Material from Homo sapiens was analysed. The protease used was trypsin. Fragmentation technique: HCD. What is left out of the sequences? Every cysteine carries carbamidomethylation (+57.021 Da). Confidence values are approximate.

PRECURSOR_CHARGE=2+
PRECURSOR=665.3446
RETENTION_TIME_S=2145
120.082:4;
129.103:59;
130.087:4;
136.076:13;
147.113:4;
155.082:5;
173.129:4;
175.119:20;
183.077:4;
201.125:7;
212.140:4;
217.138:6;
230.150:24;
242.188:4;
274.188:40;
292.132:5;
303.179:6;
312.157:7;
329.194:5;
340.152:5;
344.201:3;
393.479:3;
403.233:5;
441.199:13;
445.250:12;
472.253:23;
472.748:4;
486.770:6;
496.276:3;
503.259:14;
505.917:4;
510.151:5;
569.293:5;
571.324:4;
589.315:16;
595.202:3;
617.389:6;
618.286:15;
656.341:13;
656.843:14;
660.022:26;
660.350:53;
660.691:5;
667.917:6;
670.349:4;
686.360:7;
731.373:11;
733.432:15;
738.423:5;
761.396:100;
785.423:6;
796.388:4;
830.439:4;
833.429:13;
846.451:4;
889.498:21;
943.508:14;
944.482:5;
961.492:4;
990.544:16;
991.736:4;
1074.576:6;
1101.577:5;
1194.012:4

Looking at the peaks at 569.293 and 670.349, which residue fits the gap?
Here the gap is 101.056, a match for threonine (T) with its residue mass of 101.048.

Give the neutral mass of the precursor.
1328.675 Da; that is (m/z − 1.00728) times 2.

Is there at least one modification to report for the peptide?
Yes; cyclisation to pyroglutamate on the N-terminus.

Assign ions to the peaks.
173.129: int(VT-28)
175.119: y1
201.125: int(VT)
212.140: int(TK-18)
230.150: int(TK)
274.188: y2
312.157: a3
340.152: b3
403.233: y3
441.199: b4
445.250: y7(2+)
486.770: y8-18(2+)
569.293: b5
589.315: y4
656.341: p-18(2+)
656.843: p-17(2+)
660.350: y5
670.349: b6
761.396: y6
889.498: y7
990.544: y8

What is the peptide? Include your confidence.
[-17.0265]-QEVTKTAWEVR, 0.98
Apparently also in the isolation window: FGYQFTQQGPR (2+, m/z 664.82): y3 329.194, y6 686.360, y7 833.429, y8 961.492